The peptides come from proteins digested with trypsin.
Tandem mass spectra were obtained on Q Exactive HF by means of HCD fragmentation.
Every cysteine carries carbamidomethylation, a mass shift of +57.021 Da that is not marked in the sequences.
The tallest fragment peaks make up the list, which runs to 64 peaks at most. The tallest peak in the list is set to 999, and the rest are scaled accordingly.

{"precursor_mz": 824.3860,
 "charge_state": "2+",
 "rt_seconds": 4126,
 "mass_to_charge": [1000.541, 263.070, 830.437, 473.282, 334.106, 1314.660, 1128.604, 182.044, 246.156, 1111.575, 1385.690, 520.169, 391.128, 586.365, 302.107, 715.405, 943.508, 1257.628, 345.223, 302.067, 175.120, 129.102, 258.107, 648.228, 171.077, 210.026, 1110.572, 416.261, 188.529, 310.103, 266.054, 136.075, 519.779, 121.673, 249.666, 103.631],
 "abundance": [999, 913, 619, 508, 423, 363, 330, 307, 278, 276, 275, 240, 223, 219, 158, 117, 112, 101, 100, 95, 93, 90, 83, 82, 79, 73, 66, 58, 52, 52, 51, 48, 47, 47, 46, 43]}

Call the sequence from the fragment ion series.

The precursor appears at m/z 824.3860 with charge 2+; its neutral mass is 1646.757 Da.

Reading from the C-terminal end, the y series starts at water plus a proton (19.018):
y1 175.120: +156.102 = R
y2 246.156: +71.036 = A
y3 345.223: +99.067 = V
y4 416.261: +71.038 = A
y5 473.282: +57.021 = G
y6 586.365: +113.083 = L/I
y7 715.405: +129.040 = E
y8 830.437: +115.032 = D
y9 943.508: +113.071 = L/I
y10 1000.541: +57.033 = G
y11 1128.604: +128.063 = Q
y12 1257.628: +129.024 = E
y13 1314.660: +57.032 = G
y14 1385.690: +71.030 = A
Interval from the last y ion to the full peptide (MH+): 262.07 = a gap consistent with D + M(+15.99), or M + M

From a start of one proton (1.007), the b ions read from the N-terminal end:
b2 263.070: +262.063 = a gap consistent with D + M(+15.99), or M + M
b3 334.106: +71.036 = A
b4 391.128: +57.022 = G
b5 520.169: +129.041 = E
b6 648.228: +128.059 = Q

From these steps alone: {262.063}AGEQGLDELGAVAR. L stands for leucine or isoleucine, which have the same mass.

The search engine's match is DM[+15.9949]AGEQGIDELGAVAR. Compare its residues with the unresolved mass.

262.063 = DM[+15.9949] (calculated 262.062)
Total: 1646.757 Da calculated, 1646.757 Da from the precursor.

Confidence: confident, 99%
Annotation: 1000.54 is y10, 263.07 is b2, 830.44 is y8, 473.28 is y5, 334.11 is b3, 1314.66 is y13, 1128.60 is y11, 246.16 is y2, 1111.58 is y11-NH3, 1385.69 is y14, 520.17 is b5, 391.13 is b4, 586.37 is y6, 715.41 is y7, 943.51 is y9, 1257.63 is y12, 345.22 is y3, 175.12 is y1, 258.11 is int(EQ), 648.23 is b6, 416.26 is y4